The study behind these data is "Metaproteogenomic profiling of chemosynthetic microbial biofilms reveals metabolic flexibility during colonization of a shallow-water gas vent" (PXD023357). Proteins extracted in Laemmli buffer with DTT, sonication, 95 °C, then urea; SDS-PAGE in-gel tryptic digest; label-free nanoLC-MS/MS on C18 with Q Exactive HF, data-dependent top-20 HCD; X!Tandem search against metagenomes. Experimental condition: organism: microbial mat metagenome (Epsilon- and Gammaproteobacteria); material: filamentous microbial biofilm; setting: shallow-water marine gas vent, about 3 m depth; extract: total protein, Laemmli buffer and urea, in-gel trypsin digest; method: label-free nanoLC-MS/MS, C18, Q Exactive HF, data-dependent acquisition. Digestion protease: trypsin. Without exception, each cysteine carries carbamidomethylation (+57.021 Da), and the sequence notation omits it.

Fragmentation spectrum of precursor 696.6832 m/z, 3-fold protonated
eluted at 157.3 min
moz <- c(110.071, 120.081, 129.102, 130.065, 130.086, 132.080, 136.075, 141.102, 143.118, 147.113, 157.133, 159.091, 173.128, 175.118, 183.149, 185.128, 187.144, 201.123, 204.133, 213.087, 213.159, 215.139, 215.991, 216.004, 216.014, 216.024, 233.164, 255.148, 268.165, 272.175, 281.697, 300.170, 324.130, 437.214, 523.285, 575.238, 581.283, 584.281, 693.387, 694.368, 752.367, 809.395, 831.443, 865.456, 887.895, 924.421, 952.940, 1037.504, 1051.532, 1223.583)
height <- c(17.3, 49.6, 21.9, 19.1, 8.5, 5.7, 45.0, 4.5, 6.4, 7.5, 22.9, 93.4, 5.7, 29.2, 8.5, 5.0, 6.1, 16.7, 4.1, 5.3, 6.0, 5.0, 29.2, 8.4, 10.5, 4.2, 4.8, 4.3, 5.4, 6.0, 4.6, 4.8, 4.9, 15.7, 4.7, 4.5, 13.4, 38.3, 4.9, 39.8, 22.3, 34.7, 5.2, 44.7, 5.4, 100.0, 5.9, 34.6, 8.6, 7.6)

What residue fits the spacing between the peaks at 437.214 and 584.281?
The spacing comes out at 147.067. That corresponds to phenylalanine (F), residue mass 147.068.

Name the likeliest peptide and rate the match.
AHDLFPALWLN(deam)DLFMQR
Confidence: very strong, 99%

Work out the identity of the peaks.
175.12: y1 +R, 581.28: y4 +FMQ, 694.37: y5 +L, 809.40: y6 +D, 924.42: y7 +N(deam), 1037.50: y8 +L, 1223.58: y9 +W, 324.13: b3 +AHD, 437.21: b4 +L, 584.28: b5 +F, 752.37: b7 +PA, 865.46: b8 +L, 1051.53: b9 +W, 157.13: internal-AL-CO, 185.13: internal-AL, 272.18: internal-LW-CO, 300.17: internal-LW, 110.07: immonium H, 120.08: immonium F, 159.09: immonium W

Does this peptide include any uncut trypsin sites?
Missed sites: 0.

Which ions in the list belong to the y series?
y1, y4, y5, y6, y7, y8 and y9.